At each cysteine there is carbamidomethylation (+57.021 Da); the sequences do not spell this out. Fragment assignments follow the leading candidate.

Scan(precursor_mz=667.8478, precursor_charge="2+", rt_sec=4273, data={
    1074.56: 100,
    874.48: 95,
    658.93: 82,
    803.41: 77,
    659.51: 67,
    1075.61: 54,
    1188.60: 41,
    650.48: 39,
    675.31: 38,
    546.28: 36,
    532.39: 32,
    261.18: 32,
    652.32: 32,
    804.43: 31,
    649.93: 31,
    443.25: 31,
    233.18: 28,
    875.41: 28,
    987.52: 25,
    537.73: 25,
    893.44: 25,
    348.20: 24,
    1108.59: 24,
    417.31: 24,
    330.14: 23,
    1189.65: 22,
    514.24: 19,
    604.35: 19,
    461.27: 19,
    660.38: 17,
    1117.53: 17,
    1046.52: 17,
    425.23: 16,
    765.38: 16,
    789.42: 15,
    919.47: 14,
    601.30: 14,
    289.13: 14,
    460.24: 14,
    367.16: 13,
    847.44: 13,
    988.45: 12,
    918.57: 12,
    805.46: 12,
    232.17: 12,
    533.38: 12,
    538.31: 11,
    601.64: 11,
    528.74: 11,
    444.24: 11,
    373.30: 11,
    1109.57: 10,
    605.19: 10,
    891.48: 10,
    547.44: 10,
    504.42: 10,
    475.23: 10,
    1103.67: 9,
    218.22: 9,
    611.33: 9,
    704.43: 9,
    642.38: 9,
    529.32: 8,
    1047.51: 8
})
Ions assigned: {"218.22": "y2", "233.18": "a2", "261.18": "b2", "289.13": "y3", "330.14": "b3-H2O", "348.20": "b3", "417.31": "y4", "443.25": "b4-H2O", "444.24": "b4-H2O M+1", "461.27": "b4", "504.42": "a5", "514.24": "b5-H2O", "529.32": "y5-NH3", "532.39": "b5", "533.38": "b5 M+1", "546.28": "y5", "547.44": "y5 M+1", "611.33": "y11++", "642.38": "b6-H2O", "658.93": "p-H2O++", "675.31": "y6", "789.42": "b7", "803.41": "y7", "804.43": "y7 M+1", "874.48": "y8", "875.41": "y8 M+1", "918.57": "b8", "987.52": "y9", "988.45": "y9 M+1", "1046.52": "b9", "1047.51": "b9 M+1", "1074.56": "y10", "1075.61": "y10 M+1", "1117.53": "b10", "1188.60": "b11", "1189.65": "b11 M+1"}
Candidate sequences: {"LFSLAQEEQAAK": "confident, 99%"}
Chemical formula: C59H95N15O20
Calculated monoisotopic mass: 1333.6878 Da
Share of listed intensity explained: 67%
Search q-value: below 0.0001
Protein match: Prokaryotic-type class I peptide chain release factors domain-containing protein (AB1Y20_004506, A0AB34IWN1)
Position in protein: 331-342
Organism: Prymnesium parvum
Order not fixed by the main ion series: none

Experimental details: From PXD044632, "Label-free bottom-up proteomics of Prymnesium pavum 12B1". The sample was prepared from Prymnesium parvum. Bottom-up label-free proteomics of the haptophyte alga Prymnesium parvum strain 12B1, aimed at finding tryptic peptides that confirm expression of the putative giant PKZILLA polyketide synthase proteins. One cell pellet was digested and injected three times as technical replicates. Digestion protease: trypsin. The measurements used Orbitrap Fusion as the mass spectrometer and CID for fragmentation. The fragment scans are low resolution (about ±0.5 m/z).